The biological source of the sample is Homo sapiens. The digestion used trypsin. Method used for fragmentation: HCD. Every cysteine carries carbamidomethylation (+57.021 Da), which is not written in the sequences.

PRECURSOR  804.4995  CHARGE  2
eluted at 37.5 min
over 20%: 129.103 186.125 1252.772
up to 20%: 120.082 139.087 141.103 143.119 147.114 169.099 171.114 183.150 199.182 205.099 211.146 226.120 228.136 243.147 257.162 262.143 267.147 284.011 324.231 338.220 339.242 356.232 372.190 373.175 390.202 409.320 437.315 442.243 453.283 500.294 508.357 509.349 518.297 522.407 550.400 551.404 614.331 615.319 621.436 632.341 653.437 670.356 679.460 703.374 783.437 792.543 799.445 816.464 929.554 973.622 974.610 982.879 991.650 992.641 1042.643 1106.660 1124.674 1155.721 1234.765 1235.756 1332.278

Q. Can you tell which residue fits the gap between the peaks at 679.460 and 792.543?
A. The residue matching the gap of 113.083 is leucine or isoleucine (L/I), residue mass 113.084.

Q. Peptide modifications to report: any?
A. The answer is no.

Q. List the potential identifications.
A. {"VAGKPILILANKQDK": 0.99}

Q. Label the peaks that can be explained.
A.
  129.103 y1-H2O
  143.119 a2
  147.114 y1
  171.114 b2
  228.136 b3
  257.162 AGK internal
  262.143 y2
  324.231 PIL internal
  338.220 b4-H2O
  339.242 KPI internal
  356.232 b4
  372.190 y3-H2O
  373.175 y3-NH3
  390.202 y3
  437.315 PILI internal
  442.243 ANKQ internal
  453.283 b5
  518.297 y4
  550.400 PILIL internal
  614.331 y5-H2O
  615.319 y5-NH3
  621.436 PILILA internal
  632.341 y5
  679.460 b7
  703.374 y6
  792.543 b8
  799.445 y7-NH3
  816.464 y7
  929.554 y8
  1042.643 y9
  1155.721 y10
  1234.765 y11-H2O
  1235.756 y11-NH3
  1252.772 y11

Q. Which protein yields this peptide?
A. ADP-ribosylation factor-like protein 13A (ARL13A, Q5H913), residues 120 to 134.

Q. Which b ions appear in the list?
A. b2, b3, b4, b5, b7 and b8.